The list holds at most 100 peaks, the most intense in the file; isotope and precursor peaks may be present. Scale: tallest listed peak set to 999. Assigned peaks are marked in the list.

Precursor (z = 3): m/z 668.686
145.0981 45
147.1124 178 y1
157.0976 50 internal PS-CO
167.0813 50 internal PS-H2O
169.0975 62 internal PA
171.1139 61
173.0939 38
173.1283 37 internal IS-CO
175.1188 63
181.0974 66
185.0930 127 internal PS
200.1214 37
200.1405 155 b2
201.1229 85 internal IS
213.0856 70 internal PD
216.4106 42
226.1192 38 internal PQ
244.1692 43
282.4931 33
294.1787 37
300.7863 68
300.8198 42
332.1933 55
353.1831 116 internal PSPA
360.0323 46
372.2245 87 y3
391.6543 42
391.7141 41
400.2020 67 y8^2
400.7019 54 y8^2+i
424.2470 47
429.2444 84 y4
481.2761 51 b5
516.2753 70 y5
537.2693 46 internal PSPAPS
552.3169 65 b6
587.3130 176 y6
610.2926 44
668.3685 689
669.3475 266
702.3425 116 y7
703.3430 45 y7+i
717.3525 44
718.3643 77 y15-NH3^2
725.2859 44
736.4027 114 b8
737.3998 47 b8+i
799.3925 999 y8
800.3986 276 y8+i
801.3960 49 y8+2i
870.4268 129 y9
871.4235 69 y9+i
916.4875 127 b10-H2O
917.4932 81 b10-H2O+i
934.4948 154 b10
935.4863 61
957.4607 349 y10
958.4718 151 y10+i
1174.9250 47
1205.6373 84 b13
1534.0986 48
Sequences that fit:
1. AKPSPAPSPTISAPDASGPQK, very strong
Mods: none; Elemental formula: C87H142N24O30; Monoisotopic mass: 2003.0324 Da; Observed mass: 2003.036 Da; Residues the ladder does not order: A1-K2, P3-P5, P7-S8, P9-T10, P19-Q20

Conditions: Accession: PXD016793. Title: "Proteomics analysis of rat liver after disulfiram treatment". The sample comes from Rattus norvegicus. Sample details: strain: Sprague-Dawley; material: liver; treatment: none (standard diet alone); dose: 0 mg/kg body weight; medium: standard diet; time: 12 weeks. The proteins had been digested by trypsin. Instrument: Q Exactive (fragmentation by HCD).